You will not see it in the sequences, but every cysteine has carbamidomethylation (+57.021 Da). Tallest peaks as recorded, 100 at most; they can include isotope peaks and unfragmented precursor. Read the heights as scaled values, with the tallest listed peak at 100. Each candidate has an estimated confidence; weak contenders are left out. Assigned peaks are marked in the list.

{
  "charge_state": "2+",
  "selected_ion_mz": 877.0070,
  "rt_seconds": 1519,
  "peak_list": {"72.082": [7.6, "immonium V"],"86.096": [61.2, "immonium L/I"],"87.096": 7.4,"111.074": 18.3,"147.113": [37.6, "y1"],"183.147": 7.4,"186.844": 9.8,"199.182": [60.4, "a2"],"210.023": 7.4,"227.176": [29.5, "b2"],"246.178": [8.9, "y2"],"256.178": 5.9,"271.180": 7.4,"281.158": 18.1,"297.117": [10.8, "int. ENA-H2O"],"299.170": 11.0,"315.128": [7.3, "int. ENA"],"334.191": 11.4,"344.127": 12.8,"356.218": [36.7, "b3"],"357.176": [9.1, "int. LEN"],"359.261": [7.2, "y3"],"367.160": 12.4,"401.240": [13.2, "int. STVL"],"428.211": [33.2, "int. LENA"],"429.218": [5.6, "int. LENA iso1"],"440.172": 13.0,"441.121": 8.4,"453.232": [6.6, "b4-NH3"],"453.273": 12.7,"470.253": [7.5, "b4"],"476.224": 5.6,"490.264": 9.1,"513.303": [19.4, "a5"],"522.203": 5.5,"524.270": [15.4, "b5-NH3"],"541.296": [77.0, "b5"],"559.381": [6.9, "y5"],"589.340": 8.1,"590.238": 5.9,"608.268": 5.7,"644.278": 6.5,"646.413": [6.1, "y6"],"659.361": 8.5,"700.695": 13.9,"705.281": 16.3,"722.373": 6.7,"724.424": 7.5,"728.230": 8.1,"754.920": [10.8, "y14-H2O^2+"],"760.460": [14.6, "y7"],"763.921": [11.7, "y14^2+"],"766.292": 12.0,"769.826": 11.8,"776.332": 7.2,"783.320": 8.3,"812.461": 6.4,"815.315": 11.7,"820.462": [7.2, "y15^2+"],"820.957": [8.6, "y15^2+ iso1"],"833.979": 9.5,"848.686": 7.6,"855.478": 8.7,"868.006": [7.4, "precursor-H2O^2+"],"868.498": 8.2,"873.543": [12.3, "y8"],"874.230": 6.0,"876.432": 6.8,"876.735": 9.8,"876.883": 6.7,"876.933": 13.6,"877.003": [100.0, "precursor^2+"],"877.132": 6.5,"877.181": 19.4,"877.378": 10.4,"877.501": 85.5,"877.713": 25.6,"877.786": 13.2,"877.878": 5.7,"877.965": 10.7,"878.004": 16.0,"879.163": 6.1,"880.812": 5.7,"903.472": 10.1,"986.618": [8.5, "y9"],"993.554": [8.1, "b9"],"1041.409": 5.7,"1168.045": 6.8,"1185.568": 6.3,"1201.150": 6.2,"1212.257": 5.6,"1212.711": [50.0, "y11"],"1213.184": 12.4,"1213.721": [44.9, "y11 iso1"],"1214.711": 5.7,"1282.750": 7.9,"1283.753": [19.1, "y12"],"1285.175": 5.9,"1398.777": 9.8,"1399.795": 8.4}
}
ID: ILENAPELLNSTVLVK, 0.99
Modifications: none; Protein: ATP binding cassette subfamily A member 14 (ABCA14, F6UX18); Location: 1306-1321; Organism: Equus caballus; Precursor neutral mass: 1751.999 Da; Order not fixed by the main ion series: P6-E7, T12-V13

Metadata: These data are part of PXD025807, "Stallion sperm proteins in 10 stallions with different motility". The specimen is from Equus caballus. Sample conditions: material: spermatozoa; method: reversed-phase UHPLC, positive ESI, Q-TOF, auto MS/MS, label-free. Protease used: trypsin. The technique used to fragment the peptides was CID.